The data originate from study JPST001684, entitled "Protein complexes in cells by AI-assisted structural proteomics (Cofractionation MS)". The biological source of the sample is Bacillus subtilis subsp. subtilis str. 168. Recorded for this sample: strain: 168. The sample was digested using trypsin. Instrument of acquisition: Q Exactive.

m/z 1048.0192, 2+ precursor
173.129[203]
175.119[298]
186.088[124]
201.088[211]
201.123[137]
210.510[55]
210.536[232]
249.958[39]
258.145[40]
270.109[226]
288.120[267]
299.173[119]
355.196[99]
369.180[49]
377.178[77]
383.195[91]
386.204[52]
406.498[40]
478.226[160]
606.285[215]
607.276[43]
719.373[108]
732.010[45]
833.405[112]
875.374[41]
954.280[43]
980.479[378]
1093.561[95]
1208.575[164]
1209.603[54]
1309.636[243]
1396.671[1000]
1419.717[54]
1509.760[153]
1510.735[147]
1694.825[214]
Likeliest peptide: AESIGQLSTDIFNIQTSDR (confident)
PTMs: none | Molecular formula: C88H143N25O34 | Calculated monoisotopic mass: 2094.0229 Da | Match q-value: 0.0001 | Source protein: Carboxypeptidase 1 (ypwA, P50848) | Position in protein: 44-62 | Protein's organism: Bacillus subtilis | Order taken from the database: A1-E2, G5-Q6, S17-D18
Assigned peaks:
| m/z | ion |
|---|---|
| 173.13 | int. SI-28 |
| 175.12 | y1 |
| 186.09 | int. GQ |
| 201.09 | b2 |
| 201.12 | int. SI |
| 258.15 | int. SIG |
| 270.11 | b3-18 |
| 288.12 | b3 |
| 299.17 | int. IGQ |
| 377.18 | y3 |
| 383.20 | b4-18 |
| 386.20 | int. SIGQ |
| 478.23 | y4 |
| 606.29 | y5 |
| 719.37 | y6 |
| 833.41 | y7 |
| 980.48 | y8 |
| 1093.56 | y9 |
| 1208.58 | y10 |
| 1309.64 | y11 |
| 1396.67 | y12 |
| 1509.76 | y13 |
| 1694.83 | y15 |